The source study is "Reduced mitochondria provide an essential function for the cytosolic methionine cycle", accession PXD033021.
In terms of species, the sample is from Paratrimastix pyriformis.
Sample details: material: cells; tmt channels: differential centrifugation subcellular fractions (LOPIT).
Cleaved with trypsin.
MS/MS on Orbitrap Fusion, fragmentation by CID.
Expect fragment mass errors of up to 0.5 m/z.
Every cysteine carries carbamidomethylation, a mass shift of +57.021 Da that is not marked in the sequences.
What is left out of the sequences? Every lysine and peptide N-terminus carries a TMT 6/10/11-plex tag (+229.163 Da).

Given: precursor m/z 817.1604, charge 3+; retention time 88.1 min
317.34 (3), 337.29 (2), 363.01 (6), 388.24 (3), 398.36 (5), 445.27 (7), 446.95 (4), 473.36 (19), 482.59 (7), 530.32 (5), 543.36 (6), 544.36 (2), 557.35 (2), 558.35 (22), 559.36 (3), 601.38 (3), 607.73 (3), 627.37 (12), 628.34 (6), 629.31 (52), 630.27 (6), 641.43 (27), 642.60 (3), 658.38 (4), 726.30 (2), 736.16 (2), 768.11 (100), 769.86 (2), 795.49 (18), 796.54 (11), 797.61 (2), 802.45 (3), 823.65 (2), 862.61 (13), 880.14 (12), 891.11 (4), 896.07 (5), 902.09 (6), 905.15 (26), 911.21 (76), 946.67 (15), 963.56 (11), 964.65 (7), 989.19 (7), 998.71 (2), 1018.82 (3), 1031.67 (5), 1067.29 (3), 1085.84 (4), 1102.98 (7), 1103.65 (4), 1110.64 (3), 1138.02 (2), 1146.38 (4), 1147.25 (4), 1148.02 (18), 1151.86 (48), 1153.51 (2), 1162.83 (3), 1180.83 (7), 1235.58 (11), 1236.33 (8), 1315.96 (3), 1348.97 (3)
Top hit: SAGLAPPPTITESKPAPK
Estimated confidence: almost certain
PTMs: only the fixed ones; Formula: C103[13C]12H192N23[15N]3O31; Precursor mass error: +1.4 ppm; Backbone bonds with an ion: 12 of 17; Neutral mass: 2448.459 Da
What each peak is: y2 at 473.36; y4 at 641.43; y5 at 998.71; y6 at 1085.84; y8 2+ at 658.38; y12 2+ at 862.61; y13 2+ at 911.21; y14 2+ at 946.67; y16 2+ at 1031.67; y17 2+ at 1067.29; b1 at 317.34; b2 at 388.24; b3 at 445.27; b4 at 558.35; b5 at 629.31; b11 at 1235.58; b14 2+ at 905.15; b16 2+ at 989.19; b14-H2O 2+ at 896.07; a4 at 530.32; a7 at 795.49; b4 isotope at 559.36; b5 isotope at 630.27; y4 isotope at 642.60